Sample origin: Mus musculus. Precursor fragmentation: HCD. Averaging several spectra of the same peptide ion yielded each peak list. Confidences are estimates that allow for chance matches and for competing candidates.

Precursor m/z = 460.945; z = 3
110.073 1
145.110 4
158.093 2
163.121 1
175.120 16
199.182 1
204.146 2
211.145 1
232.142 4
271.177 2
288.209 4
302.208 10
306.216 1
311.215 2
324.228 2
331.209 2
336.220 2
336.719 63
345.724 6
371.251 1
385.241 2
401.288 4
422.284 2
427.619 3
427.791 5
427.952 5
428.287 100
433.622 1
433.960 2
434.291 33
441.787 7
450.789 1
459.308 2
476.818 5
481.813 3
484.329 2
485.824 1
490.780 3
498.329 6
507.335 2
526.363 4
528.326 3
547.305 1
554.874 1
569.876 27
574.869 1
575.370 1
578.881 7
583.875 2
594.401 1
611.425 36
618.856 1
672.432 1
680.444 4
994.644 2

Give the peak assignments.
428.29 prec-98^3, 336.72 b4-98^2, 611.43 y5, 175.12 y1, 302.21 b3^2, 441.79 b6-98^2, 498.33 b7-98^2, 145.11 whole tag, 526.36 y8-98^2, 232.14 b1, 680.44 y6-98, 401.29 y3, 490.78 b6^2, 271.18 y2-17, 324.23 internal PLL, 385.24 b5-98^2, 204.15 a1, 158.09 y1-17, 331.21 b2, 211.15 internal PL, 306.22 y5^2, 594.40 y5-17, 672.43 b4-98, 554.87 b8-98^2

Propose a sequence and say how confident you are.
  (+144.10)-SVK(+144.10)S(+79.97)PLLIR: 0.99

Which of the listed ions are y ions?
y1, y3 and y5.